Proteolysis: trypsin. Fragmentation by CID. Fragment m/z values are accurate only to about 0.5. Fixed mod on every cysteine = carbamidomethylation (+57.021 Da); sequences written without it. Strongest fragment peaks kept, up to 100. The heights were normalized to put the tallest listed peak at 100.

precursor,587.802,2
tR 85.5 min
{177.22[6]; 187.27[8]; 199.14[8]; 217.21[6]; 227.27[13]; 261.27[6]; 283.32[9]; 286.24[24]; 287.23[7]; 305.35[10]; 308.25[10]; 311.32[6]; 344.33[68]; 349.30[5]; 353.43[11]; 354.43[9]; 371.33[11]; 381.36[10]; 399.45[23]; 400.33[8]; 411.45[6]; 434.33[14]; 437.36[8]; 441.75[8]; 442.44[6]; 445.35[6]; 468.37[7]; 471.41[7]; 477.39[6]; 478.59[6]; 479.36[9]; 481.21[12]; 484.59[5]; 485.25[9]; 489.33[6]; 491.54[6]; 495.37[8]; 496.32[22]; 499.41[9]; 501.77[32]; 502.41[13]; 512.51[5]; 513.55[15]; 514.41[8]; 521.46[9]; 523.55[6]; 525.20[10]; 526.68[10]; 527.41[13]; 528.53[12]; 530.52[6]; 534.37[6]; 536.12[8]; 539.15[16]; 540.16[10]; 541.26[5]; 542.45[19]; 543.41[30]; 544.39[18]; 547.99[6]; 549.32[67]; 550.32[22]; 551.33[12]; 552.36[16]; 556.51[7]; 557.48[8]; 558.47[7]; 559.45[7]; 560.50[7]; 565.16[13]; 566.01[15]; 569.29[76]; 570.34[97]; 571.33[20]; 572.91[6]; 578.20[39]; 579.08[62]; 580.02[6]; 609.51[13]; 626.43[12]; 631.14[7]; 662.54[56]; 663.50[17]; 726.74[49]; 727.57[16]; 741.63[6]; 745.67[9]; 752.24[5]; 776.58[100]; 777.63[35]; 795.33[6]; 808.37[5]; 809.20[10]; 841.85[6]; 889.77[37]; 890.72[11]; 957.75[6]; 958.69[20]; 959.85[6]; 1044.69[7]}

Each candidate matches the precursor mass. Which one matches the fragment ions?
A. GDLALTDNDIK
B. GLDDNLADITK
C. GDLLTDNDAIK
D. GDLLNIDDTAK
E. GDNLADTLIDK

Answer: D

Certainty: high, 99%
Explained peaks: y4 (434.33) | y5 (549.32) | y6 (662.54) | y7 (776.58) | y8 (889.77) | y9++ (501.77) | b3 (286.24) | b4 (399.45) | b5 (513.55) | b6 (626.43) | b7 (741.63) | b9 (957.75) | b4-H2O (381.36) | b5-H2O (495.37) | b5-NH3 (496.32) | b6-NH3 (609.51) | a4 (371.33) | precursor-H2O++ (579.08) | b4 isotope (400.33) | y5 isotope (550.32) | y6 isotope (663.50) | y7 isotope (777.63) | y8 isotope (890.72)